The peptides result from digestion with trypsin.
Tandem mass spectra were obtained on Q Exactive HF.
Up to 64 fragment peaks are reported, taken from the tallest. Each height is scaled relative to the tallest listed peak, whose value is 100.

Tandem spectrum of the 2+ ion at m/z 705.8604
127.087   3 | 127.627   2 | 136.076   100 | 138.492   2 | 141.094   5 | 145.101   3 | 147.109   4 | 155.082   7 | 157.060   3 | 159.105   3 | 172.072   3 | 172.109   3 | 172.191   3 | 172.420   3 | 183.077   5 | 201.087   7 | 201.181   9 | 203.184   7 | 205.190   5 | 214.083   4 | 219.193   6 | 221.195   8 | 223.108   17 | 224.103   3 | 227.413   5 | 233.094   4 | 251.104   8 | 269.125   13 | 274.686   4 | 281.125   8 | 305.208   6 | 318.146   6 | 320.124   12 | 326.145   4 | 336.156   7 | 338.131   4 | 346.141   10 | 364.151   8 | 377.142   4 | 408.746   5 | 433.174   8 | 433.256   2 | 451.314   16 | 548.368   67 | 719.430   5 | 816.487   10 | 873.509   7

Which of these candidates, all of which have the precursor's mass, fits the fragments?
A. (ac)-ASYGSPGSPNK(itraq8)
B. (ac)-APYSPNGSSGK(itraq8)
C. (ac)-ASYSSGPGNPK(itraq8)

Pick C, (ac)-ASYSSGPGNPK(itraq8).

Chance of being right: 99%
Identified fragments: 127.087 -> GP-CO internal; 136.076 -> Y immonium; 155.082 -> GP internal; 172.072 -> GN internal; 183.077 -> b2-H2O; 201.087 -> b2; 223.108 -> SY-CO internal; 233.094 -> SY-H2O internal; 251.104 -> SY internal; 269.125 -> PGN internal; 320.124 -> SYS-H2O internal; 326.145 -> GPGN internal; 336.156 -> a3; 338.131 -> SYS internal; 346.141 -> b3-H2O; 364.151 -> b3; 408.746 -> y5^2; 433.174 -> b4-H2O; 451.314 -> y1; 548.368 -> y2; 719.430 -> y4; 816.487 -> y5; 873.509 -> y6